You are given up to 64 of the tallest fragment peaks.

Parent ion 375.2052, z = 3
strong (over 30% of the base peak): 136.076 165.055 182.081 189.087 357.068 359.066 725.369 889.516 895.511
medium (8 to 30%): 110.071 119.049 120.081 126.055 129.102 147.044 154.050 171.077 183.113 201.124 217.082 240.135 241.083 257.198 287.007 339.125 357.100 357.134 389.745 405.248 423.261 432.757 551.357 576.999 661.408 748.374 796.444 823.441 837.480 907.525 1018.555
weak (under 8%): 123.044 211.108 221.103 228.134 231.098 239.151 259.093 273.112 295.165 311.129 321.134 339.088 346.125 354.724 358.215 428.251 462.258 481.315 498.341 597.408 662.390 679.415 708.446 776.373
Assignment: SEEVQKKLY - confident, 99%
Formula: C50H82N12O17
Calculated monoisotopic mass: 1122.5921 Da
Precursor error: +1.5 ppm
Bond coverage: 7 of 8
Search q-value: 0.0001
Source protein: Cytochrome P450 20A1 (CYP20A1, Q6UW02)
Protein positions: 295-303
Taxon: Homo sapiens
Order taken from the database: S1-E2
Matched peaks:
m/z 136.076: imm Y
m/z 182.081: y(1)
m/z 189.087: a(2)
m/z 217.082: b(2)
m/z 295.165: y(2)
m/z 346.125: b(3)
m/z 389.745: y(6)²⁺
m/z 405.248: y(3)-H2O
m/z 423.261: y(3)
m/z 498.341: int(QKKL)
m/z 551.357: y(4)
m/z 662.390: y(5)-NH3
m/z 679.415: y(5)
m/z 889.516: y(7)-H2O
m/z 907.525: y(7)
m/z 1018.555: y(8)-H2O

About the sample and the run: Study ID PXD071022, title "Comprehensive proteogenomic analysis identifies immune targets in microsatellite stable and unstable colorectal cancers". organism=Homo sapiens. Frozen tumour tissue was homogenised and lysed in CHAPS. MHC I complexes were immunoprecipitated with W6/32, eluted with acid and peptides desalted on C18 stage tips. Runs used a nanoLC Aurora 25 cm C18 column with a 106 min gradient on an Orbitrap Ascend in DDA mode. Sample details: material: primary tumor tissue (sigmoid colon); clinical group: colon adenocarcinoma; extract: HLA class I peptides (W6/32 immunoprecipitation). Measurement was carried out with no protease digestion. MS/MS acquired on Orbitrap Ascend.